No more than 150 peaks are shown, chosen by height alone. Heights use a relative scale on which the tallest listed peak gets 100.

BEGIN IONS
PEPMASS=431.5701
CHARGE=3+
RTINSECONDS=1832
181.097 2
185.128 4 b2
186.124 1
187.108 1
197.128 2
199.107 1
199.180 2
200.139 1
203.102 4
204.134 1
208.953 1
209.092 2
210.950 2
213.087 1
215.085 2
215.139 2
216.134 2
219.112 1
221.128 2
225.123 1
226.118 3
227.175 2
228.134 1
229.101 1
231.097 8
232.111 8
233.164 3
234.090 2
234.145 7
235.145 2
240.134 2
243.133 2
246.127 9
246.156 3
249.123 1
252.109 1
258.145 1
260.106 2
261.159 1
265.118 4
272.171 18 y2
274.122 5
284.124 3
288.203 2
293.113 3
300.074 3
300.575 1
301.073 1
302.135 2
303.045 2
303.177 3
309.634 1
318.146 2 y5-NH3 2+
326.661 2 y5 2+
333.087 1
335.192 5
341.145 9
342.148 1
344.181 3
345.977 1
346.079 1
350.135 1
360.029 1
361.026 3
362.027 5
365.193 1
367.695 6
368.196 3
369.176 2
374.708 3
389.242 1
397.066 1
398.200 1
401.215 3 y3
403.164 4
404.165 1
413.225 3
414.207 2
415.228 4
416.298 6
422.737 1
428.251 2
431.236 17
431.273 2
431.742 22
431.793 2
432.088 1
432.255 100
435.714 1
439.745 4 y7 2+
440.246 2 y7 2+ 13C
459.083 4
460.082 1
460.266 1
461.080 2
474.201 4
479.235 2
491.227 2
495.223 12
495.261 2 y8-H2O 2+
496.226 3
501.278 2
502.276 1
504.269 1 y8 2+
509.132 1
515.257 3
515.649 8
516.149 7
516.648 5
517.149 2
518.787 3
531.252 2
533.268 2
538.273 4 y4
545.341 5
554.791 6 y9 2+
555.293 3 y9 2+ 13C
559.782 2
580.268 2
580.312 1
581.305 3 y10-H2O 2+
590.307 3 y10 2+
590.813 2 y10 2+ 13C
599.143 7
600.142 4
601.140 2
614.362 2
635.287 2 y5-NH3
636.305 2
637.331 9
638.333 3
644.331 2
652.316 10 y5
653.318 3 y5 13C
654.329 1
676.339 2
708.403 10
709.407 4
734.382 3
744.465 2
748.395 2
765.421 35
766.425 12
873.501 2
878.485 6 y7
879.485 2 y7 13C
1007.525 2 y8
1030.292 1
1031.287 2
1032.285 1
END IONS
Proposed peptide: LATELLNHEPR - 99%
Modified residues: none; Elemental formula: C56H93N17O18; Calculated monoisotopic mass: 1291.6884 Da; Precursor mass error: +0.0 ppm; Intensity explained: 14%

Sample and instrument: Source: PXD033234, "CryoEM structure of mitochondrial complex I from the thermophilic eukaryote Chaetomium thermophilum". The sample was sourced from Thermochaetoides thermophila. Sample conditions: material: purified mitochondrial complex I. Proteolysis: trypsin. Peptides were fragmented with HCD and the spectra were recorded on Orbitrap Fusion Lumos.